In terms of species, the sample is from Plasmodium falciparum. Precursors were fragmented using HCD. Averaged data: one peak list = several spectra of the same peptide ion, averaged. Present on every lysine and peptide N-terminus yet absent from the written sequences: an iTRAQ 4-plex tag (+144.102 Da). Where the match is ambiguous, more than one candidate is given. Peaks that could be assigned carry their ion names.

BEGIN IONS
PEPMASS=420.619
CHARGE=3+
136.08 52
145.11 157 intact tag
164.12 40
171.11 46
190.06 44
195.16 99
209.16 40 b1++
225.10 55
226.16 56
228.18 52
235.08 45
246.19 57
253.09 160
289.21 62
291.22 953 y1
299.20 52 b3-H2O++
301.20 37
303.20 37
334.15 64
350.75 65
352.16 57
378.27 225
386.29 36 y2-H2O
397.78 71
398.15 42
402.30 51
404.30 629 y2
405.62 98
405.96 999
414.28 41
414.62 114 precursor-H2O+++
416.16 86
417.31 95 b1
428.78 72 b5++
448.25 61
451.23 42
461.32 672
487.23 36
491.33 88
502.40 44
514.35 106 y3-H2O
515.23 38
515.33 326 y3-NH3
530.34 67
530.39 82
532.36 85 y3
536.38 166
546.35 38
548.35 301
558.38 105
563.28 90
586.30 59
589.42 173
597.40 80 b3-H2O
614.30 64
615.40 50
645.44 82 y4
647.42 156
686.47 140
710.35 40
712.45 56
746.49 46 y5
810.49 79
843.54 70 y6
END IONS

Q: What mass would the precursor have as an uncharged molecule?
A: 1258.835 Da, where the mass equals 3 times (m/z − 1.00728).

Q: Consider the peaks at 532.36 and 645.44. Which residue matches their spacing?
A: Gap 113.08: leucine or isoleucine (L/I), residue mass 113.08.

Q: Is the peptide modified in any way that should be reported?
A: Nope.

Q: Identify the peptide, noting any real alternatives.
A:
  KPTIQLK	strong
  KPITQLK	very weak

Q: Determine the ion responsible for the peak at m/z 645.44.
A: Ion: y4. m/z: 645.44. Corresponds to the last 4 residues (IQLK), charge 1+.

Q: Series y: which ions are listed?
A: y1, y2, y3, y4, y5 and y6.